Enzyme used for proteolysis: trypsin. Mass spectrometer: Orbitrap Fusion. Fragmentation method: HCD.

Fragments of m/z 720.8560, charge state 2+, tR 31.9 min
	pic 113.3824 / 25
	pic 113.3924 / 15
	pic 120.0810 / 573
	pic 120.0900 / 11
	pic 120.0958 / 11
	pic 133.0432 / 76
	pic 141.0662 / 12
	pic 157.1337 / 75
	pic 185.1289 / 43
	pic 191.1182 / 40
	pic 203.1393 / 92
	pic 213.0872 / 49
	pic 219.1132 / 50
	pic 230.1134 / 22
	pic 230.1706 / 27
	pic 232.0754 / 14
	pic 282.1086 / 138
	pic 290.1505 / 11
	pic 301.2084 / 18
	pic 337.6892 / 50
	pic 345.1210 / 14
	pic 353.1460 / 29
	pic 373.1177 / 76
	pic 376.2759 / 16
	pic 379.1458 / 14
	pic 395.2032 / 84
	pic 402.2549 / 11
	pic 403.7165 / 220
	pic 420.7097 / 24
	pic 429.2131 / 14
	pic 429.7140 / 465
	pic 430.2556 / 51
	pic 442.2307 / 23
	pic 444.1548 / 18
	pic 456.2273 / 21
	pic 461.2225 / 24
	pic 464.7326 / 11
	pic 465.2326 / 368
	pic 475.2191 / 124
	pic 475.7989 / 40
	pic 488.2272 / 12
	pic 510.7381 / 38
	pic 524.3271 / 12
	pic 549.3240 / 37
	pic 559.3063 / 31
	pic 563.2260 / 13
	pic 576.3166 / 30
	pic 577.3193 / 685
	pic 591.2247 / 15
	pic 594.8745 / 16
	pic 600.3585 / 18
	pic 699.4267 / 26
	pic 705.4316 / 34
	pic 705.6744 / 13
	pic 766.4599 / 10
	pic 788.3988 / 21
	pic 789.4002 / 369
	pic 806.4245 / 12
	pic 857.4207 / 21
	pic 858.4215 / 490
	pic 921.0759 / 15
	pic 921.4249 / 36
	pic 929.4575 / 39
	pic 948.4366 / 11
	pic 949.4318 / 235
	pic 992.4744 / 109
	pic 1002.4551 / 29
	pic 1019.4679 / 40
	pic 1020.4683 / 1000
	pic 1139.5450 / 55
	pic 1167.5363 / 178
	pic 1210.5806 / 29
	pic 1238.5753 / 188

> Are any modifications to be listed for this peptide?
Yes, list a TMT 6/10/11-plex tag on the N-terminus and carbamidomethylation on C6.

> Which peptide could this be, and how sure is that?
[+229.1629]-AEFPDC[+57.0215]AFAIA
Certainty: 99%

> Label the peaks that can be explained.
y2 (203.1393); b1 (301.2084); b2 (430.2556); b3 (577.3193); b5 (789.4002); b6 (949.4318); b7 (1020.4683); b8 (1167.5363); b9 (1238.5753); y2-H2O (185.1289); b3-H2O (559.3063); b7-H2O (1002.4551); a2 (402.2549); a3 (549.3240); a7 (992.4744); a8 (1139.5450); a9 (1210.5806); int(AF-CO) (191.1182); int(PD) (213.0872); int(AF) (219.1132); int(C[+57.0215]A) (232.0754); int(AFA) (290.1505); int(PDC[+57.0215]) (373.1177); int(C[+57.0215]AF) (379.1458); int(PDC[+57.0215]A) (444.1548); int(PDC[+57.0215]AF) (591.2247); imm F (120.0810); imm C(cam) (133.0432); cleaved tag (230.1706)